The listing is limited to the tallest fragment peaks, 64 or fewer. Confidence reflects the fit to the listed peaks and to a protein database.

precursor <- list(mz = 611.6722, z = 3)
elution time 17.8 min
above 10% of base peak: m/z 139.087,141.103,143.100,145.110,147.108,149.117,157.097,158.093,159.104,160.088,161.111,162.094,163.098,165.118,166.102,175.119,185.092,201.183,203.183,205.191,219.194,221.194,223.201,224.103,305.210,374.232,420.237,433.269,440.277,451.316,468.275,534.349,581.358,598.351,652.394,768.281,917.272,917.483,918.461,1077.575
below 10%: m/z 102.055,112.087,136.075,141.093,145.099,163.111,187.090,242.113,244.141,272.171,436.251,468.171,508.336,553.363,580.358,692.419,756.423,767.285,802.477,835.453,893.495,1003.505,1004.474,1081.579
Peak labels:
* 451.32 = y1 +K(itraq8)
* 598.35 = y2 +M(ox)
* 756.42 = y4 +GT
* 468.28 = b1 +(itraq8)-Y
* 581.36 = b2 +L
* 652.39 = b3 +A
* 893.50 = b6 +PSG
* 1077.58 = b8 +PS
* 534.35 = y2-CH4SO
* 692.42 = y4-CH4SO
* 440.28 = a1
* 553.36 = a2
* 224.10 = int. PSG-H2O
* 242.11 = int. PSG
* 136.08 = imm. Y
* 305.21 = intact tag
Leading candidate: (itraq8)-YLAPSGPSGTM(ox)K(itraq8)
Match confidence: 99%
PTMs: an iTRAQ 8-plex tag on the N-terminus, oxidation on M11 and an iTRAQ 8-plex tag on K12 | Formula: C67[13C]14H133N19[15N]2O24S | Calculated mass: 1831.9963 Da | Mass error: -0.9 ppm | Bonds covered: 7 of 11 | Protein match: Fascin (A0A3Q1G616) | Protein positions: 233-244

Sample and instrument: Organism(s): Acanthochromis polyacanthus. Recorded for this sample: material: whole brain; time: juvenile, 5 weeks old; extract: protein, tryptic peptides, SCX fractionated; mixed channels: control and elevated CO2 (short-term, long-term, inter-generational) for sensitive and tolerant parental phenotypes. The peptides result from digestion with trypsin. The experiment used Q Exactive HF as its mass spectrometer.